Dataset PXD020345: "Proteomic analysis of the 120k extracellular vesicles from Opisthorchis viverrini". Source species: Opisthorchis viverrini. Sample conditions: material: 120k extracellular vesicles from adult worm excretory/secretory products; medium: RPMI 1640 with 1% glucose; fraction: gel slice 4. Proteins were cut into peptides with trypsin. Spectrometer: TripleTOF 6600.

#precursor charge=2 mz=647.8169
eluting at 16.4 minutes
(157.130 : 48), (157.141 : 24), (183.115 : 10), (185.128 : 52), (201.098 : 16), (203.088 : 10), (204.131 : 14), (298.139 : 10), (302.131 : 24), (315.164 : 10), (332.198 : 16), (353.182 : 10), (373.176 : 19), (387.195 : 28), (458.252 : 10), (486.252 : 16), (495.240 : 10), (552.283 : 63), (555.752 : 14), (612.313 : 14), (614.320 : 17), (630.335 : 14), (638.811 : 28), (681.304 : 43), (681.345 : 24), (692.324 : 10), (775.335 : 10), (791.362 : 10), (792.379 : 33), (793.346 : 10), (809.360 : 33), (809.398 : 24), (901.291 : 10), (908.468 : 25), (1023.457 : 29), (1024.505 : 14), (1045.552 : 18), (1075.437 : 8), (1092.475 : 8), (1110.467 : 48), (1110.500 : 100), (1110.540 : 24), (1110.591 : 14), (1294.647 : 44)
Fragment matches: 204.131 y2 +GK, 332.198 y3 +Q, 552.283 y5 +GY, 681.304 y6 +E, 809.360 y7 +Q, 1023.457 y9 +DV, 1110.500 y10 +S, 555.752 y10++, 185.128 b2 +AL, 486.252 b5 +SDV, 614.320 b6 +Q, 315.164 y3-NH3, 791.362 y7-H2O, 1092.475 y10-H2O, 157.130 a2, 638.811 p-H2O++, 302.131 int(SDV)
Proposed peptide: ALSDVQEGYQGK 99%
PTMs: none | Elemental formula: C55H87N15O21 | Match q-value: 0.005 | From protein: Uncharacterized protein (X801_00351, A0A1S8XAJ5) | Protein positions: 64-75